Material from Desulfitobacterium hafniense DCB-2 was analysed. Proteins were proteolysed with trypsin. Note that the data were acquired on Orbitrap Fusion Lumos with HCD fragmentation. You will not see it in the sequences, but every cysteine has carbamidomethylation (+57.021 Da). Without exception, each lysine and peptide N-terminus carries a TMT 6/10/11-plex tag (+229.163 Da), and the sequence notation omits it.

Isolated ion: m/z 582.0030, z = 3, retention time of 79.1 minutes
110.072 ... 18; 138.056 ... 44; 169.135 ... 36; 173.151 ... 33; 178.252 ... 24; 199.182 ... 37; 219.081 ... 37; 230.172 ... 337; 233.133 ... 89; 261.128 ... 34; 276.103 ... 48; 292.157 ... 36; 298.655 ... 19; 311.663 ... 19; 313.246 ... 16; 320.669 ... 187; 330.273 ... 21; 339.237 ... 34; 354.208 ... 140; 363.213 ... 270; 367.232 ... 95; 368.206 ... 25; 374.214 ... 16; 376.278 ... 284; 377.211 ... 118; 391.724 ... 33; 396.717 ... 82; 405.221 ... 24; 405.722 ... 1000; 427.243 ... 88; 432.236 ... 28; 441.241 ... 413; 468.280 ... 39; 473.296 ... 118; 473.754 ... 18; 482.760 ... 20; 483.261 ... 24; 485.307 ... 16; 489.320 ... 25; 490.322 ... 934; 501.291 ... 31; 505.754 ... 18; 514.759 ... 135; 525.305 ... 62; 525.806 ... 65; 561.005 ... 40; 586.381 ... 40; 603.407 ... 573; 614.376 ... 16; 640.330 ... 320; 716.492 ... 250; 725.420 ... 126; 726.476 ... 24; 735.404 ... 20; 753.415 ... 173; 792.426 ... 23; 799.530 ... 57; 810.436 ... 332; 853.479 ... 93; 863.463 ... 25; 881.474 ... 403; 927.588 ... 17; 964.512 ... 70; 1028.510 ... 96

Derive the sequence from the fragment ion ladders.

Precursor m/z = 582.0030, charge = 3+, neutral mass = 1742.987 Da.

y series, read from the C-terminus, beginning at water plus a proton (19.018):
y1 376.278: +357.260 = K(+229.16)
y2 490.322: +114.044 = N
y3 603.407: +113.085 = L/I
y4 716.492: +113.085 = L/I
Taking the last y ion from MH+ leaves 1027.50 = an unread stretch

Stepping through the b ions from the N-terminus, beginning from a proton (1.007):
b1 367.232: +366.225 = H with the terminal +229.16
b2 468.280: +101.048 = T
b4 640.330: +172.050 = maybe D + G; order not shown
b5 753.415: +113.085 = L/I
b6 810.436: +57.021 = G
b7 881.474: +71.038 = A
b8 1028.510: +147.036 = M(+15.99)

From these steps alone: HT[172.050 Da]LGAM[+15.9949]LLNK. Mass does not tell L from I, so L stands for either.

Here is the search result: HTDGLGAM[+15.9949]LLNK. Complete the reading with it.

DG accounts for the 172.050 gap (calc. 172.048).
Total: 1742.975 Da calculated, 1742.987 Da from the precursor.

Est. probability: 99%
Interpreted peaks:
- 110.07: H immonium
- 219.08: AM[+15.9949] internal
- 230.17: whole tag
- 233.13: M[+15.9949]L-CO internal
- 261.13: M[+15.9949]L internal
- 276.10: GAM[+15.9949] internal
- 292.16: b(3)^2+
- 311.66: b(4)-H2O^2+
- 320.67: b(4)^2+
- 339.24: a(1)
- 367.23: b(1)
- 368.21: b(5)-H2O^2+
- 374.21: M[+15.9949]LL internal
- 376.28: y(1)
- 377.21: b(5)^2+
- 396.72: b(6)-H2O^2+
- 405.72: b(6)^2+
- 432.24: b(7)-H2O^2+
- 441.24: b(7)^2+
- 468.28: b(2)
- 473.30: y(2)-NH3
- 490.32: y(2)
- 505.75: b(8)-H2O^2+
- 514.76: b(8)^2+
- 586.38: y(3)-NH3
- 603.41: y(3)
- 640.33: b(4)
- 716.49: y(4)
- 725.42: a(5)
- 735.40: b(5)-H2O
- 753.42: b(5)
- 792.43: b(6)-H2O
- 799.53: y(5)-CH4SO
- 810.44: b(6)
- 853.48: a(7)
- 863.46: b(7)-H2O
- 881.47: b(7)
- 927.59: y(7)-CH4SO
- 964.51: b(8)-CH4SO
- 1028.51: b(8)